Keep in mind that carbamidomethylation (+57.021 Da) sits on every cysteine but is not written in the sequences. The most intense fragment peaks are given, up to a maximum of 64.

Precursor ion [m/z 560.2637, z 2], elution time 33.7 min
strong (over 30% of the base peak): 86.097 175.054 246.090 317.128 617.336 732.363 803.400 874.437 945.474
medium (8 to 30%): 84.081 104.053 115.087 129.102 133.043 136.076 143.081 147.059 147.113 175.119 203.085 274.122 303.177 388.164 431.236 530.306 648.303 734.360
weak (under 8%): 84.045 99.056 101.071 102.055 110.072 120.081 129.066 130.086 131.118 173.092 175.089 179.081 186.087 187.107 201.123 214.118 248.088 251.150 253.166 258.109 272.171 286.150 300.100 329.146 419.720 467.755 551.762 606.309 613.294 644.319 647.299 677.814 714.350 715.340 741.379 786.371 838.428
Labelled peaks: 175.12 y1 +R; 303.18 y2 +Q; 431.24 y3 +Q; 530.31 y4 +V; 617.34 y5 +S; 732.36 y6 +D; 803.40 y7 +A; 874.44 y8 +A; 945.47 y9 +A; 175.05 b1 +[+43.0058]-M; 246.09 b2 +A; 317.13 b3 +A; 388.16 b4 +A; 286.15 y2-17; 714.35 y6-18; 715.34 y6-17; 786.37 y7-17; 147.06 a1; 115.09 AA-28 internal; 143.08 AA internal; 187.11 SV internal; 214.12 AAA internal; 258.11 AAD internal; 329.15 AAAD internal; 84.05 imm Q-17; 101.07 imm Q; 104.05 imm M
First choice: [+43.0058]-MAAADSVQQR - confident
Modified residues: carbamylation on the N-terminus
Chemical formula: C43H74N16O17S
Calculated mass: 1118.5139 Da
Error: -0.9 ppm
Share of listed intensity explained: 73%
Source protein: Serine/arginine repetitive matrix protein 1 (SRRM1, Q8IYB3)
Residues: 473-482
Species: Homo sapiens
Neutral mass: 1118.513 Da

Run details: The sample under study is from Homo sapiens. Conditions of this sample: strain: U2OS; treatment: untreated; time: 0 h; extract: His10-SUMO-2 conjugate purification (denaturing). The sample was digested using trypsin. The fragmentation method was HCD.